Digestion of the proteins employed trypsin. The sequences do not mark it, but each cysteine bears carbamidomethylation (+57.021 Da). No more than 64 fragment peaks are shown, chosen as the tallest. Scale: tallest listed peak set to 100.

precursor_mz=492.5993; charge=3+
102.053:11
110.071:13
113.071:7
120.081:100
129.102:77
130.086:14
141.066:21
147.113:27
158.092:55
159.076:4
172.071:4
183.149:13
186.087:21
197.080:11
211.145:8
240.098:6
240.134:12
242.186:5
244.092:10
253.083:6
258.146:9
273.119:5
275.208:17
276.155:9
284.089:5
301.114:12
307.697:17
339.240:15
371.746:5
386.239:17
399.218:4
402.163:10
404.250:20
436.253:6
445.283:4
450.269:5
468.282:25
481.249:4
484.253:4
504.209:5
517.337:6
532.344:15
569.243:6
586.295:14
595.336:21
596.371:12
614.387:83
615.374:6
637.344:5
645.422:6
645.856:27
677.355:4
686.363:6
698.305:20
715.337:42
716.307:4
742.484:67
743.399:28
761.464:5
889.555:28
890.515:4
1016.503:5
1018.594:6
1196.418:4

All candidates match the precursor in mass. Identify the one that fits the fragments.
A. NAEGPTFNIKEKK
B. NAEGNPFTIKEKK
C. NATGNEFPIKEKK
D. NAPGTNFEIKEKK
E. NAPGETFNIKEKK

C, sequence NATGNEFPIKEKK. b and y ions matched: 7 for A, 7 for B, 13 for C, 7 for D and 7 for E.

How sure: firm
Identified fragments:
120.081	imm. F
129.102	y(1)-H2O
130.086	y(1)-NH3
141.066	internal TG-H2O
147.113	y(1)
158.092	a(2)
159.076	internal TG
172.071	internal GN
183.149	internal PI-CO
186.087	b(2)
211.145	internal PI
240.134	internal KE-H2O
242.186	internal IK
244.092	internal NE
258.146	internal KE
273.119	internal TGN
275.208	y(2)
301.114	internal GNE
339.240	internal PIK
371.746	y(6) 2+
386.239	y(3)-H2O
402.163	internal TGNE
404.250	y(3)
445.283	y(7) 2+
468.282	internal PIKE
532.344	y(4)
595.336	y(10) 2+
637.344	y(11)-NH3 2+
645.422	y(5)
645.856	y(11) 2+
716.307	b(7)-H2O
742.484	y(6)
889.555	y(7)
1018.594	y(8)